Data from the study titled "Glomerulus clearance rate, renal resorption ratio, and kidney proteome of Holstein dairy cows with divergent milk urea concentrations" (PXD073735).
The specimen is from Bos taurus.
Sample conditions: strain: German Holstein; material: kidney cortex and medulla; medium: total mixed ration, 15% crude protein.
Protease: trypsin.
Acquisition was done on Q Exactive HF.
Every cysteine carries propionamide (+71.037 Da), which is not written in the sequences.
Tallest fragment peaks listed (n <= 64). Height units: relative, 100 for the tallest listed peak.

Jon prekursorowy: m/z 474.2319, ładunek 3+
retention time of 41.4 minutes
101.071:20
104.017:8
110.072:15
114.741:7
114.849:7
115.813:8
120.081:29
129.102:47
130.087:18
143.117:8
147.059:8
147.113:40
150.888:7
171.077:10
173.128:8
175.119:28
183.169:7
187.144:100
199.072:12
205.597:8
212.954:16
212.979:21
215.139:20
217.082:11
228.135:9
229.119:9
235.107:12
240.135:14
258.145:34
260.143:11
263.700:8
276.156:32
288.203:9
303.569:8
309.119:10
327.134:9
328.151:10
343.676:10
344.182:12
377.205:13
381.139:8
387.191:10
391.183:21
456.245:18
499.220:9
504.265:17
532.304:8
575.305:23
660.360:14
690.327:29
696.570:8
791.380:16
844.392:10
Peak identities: 147.113 [y1+], 276.156 [y2+], 391.183 [y3+], 504.265 [y4+], 575.305 [y5+], 690.327 [y6+], 791.380 [y7+], 215.139 [b2+], 344.182 [b3+], 129.102 [y1-H2O+], 130.087 [y1-NH3+], 258.145 [y2-H2O+], 387.191 [y7-H2O++], 187.144 [a2+], 199.072 [internal ES-H2O], 217.082 [internal ES], 229.119 [internal LD], 101.071 [Imm-Q]
Likeliest peptide: TIESQATDALDEK
Estimated confidence: 0.99
PTMs: none
Calculated monoisotopic mass: 1419.6729 Da
Precursor mass error: +0.7 ppm
Intensity explained: 55%
Backbone bonds with an ion: 9 of 12
Precursor neutral mass: 1419.674 Da